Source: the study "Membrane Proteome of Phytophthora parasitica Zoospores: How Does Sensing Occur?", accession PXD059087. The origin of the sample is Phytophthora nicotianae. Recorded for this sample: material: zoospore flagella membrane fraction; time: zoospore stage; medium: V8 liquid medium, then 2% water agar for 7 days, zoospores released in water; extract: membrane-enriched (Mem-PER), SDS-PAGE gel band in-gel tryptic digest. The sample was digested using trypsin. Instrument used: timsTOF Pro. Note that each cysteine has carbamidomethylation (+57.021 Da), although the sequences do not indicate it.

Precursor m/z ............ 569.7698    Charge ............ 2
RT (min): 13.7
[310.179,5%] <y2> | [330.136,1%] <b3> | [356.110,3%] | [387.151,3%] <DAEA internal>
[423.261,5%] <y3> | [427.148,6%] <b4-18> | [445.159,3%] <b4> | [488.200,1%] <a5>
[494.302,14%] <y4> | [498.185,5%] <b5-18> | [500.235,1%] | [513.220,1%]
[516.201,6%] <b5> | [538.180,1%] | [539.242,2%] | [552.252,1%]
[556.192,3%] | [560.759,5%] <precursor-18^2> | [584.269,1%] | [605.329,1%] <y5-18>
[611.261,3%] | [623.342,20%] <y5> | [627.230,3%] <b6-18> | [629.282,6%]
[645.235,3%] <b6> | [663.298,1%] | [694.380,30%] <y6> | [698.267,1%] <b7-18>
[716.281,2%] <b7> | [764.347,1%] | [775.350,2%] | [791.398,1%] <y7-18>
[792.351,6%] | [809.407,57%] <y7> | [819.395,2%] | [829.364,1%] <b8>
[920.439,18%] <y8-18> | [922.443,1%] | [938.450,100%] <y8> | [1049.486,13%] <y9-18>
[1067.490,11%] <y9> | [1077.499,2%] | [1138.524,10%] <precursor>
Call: AEEDAEALYK
Conf.: very strong
Elemental formula: C49H75N11O20
Bond coverage: 8 of 9
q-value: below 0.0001
Precursor neutral mass: 1137.525 Da
Order taken from the database: Y9-K10